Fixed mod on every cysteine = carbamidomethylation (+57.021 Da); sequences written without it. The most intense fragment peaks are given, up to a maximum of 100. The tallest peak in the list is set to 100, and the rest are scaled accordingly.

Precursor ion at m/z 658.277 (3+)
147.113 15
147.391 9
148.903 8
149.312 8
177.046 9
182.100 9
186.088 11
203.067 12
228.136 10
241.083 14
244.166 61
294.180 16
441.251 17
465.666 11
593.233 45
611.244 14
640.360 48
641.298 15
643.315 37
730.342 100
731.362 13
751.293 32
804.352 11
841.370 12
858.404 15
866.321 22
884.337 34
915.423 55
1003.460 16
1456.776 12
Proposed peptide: EETHNASDSSGQSSDFFK, probability 0.99
Modified residues: none
Formula: C81H117N23O35
Intensity explained: 65%
Bond coverage: 9 of 17
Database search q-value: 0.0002
Protein: RNA helicase (LOC113499171, A0A7E5W479)
Species: Trichoplusia ni
Precursor neutral mass: 1971.809 Da
Residues whose order the peaks leave open: E1-N5, A6-D8, S14-D15
Ions assigned:
y1 147.113
internal NA 186.088
internal SD 203.067
b2-H2O 241.083
y2 294.180
y3 441.251
b5-H2O 593.233
b5 611.244
y5 643.315
y6 730.342
b7-H2O 751.293
y7-NH3 841.370
y7 858.404
b8-H2O 866.321
b8 884.337
y8 915.423

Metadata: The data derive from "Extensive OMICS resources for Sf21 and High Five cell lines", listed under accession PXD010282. Species in the dataset: Spodoptera frugiperda and Trichoplusia ni. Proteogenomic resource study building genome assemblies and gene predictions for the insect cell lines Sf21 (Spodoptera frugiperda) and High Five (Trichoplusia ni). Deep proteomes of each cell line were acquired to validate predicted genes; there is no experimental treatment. The sample: strain: High Five; material: cells; extract: tryptic peptides, high pH reversed-phase prefractionated; method: MaxQuant Andromeda peak list, HCD FTMS. Proteolysis was carried out with trypsin. Multiply charged fragments may be listed at their singly charged m/z, since the data were charge-deconvoluted.